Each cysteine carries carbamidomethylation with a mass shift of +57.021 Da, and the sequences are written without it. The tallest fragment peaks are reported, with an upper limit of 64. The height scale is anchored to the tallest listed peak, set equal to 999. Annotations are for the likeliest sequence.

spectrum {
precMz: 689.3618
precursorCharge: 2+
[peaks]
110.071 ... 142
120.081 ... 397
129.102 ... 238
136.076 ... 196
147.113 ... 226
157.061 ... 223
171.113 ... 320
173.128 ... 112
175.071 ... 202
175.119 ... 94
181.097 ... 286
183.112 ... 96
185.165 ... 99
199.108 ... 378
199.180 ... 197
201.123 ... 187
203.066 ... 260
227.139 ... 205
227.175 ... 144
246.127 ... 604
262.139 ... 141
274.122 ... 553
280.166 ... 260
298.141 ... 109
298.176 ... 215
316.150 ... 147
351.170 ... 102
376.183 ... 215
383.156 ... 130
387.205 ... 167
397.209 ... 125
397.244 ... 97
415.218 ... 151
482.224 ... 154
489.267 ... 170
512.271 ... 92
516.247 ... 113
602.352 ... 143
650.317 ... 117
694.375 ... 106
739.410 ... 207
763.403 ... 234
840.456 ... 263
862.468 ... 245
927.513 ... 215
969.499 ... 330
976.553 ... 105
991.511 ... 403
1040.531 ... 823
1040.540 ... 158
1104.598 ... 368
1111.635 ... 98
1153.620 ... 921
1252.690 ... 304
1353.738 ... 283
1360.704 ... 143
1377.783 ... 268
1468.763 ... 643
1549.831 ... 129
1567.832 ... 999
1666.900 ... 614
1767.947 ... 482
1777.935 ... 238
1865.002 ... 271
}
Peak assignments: y1 +K (147.113) | y3 +GM[Oxidation] (351.170) | y6 +EAV (650.317) | y7 +I (763.403) | y8 +V (862.468) | y9 +E (991.511) | y10 +I (1104.598) | b2 +CL (274.122) | b3 +I (387.205) | b4 +E (516.247) | y1-H2O (129.102) | y9-CH4SO (927.513) | a2 (246.127)
Proposed peptides:
1. CLIEVIEAVGM[Oxidation]K (very high)
Molecular formula: C59H104N14O19S2
Monoisotopic mass: 1376.7044 Da
Precursor mass error: +3.4 ppm
Precursor neutral mass: 1376.709 Da

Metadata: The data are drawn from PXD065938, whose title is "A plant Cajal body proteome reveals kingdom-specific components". Organism: Nicotiana benthamiana. Conditions of this sample: material: leaf nuclear fractions and isolated Cajal bodies; extract: fluorescence-activated sorted nuclei and particles, crosslink reversed; method: label-free, Orbitrap Exploris 480, top20 HCD; pooled peak list. Cleavage enzyme: trypsin. Fragments with a clear isotope pattern were recalculated as singly charged ions.